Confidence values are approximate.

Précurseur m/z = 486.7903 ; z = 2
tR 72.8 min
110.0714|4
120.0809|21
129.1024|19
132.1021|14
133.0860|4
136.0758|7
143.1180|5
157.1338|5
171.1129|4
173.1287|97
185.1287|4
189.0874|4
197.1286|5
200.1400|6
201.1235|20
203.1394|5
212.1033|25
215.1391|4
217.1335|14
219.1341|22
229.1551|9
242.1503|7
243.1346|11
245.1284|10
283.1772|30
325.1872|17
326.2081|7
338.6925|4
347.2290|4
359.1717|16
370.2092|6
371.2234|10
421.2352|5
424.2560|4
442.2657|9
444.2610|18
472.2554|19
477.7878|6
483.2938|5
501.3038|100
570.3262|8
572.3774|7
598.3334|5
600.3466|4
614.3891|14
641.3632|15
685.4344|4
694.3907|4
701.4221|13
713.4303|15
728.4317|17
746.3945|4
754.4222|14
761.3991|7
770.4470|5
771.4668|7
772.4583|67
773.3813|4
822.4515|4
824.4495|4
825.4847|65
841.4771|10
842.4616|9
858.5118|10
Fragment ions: 132.1021 y(1) +L | 203.1394 y(2) +A | 501.3038 y(6) | 614.3891 y(7) +L | 701.4221 y(8) +S | 772.4583 y(9) +A | 201.1235 b(2) +SL | 770.4470 b(9) | 841.4771 b(10) +A | 185.1287 y(2)-18 | 242.1503 y(3)-18 | 173.1287 a(2) | 477.7878 prec-18(2+) | 143.1180 int. LG-28 | 171.1129 int. LG
Putative IDs: {"SLASLLGAGAL": "75%", "ALSSLLQQL": "20%"}
The fragments do not clearly separate these candidates.
Further peaks fit a co-eluting peptide: FPNIPGKSL (2+), giving 219.1341 y(2) | 245.1284 b(2) | 347.2290 y(3) | 359.1717 b(3) | 472.2554 b(4) | 728.4317 y(7) | 754.4222 b(7) | 825.4847 y(8)

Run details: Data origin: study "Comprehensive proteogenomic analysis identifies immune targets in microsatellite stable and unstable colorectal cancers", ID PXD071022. Sample source (organism): Homo sapiens. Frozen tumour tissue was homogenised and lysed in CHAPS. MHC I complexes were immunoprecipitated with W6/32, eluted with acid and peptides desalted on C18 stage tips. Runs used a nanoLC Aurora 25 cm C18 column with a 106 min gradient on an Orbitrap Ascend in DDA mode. Experimental condition: material: primary tumor tissue (colon); clinical group: colorectal adenocarcinoma; extract: HLA class I peptides (W6/32 immunoprecipitation). Sample preparation did not include digestion with a protease. Instrument: Orbitrap Ascend.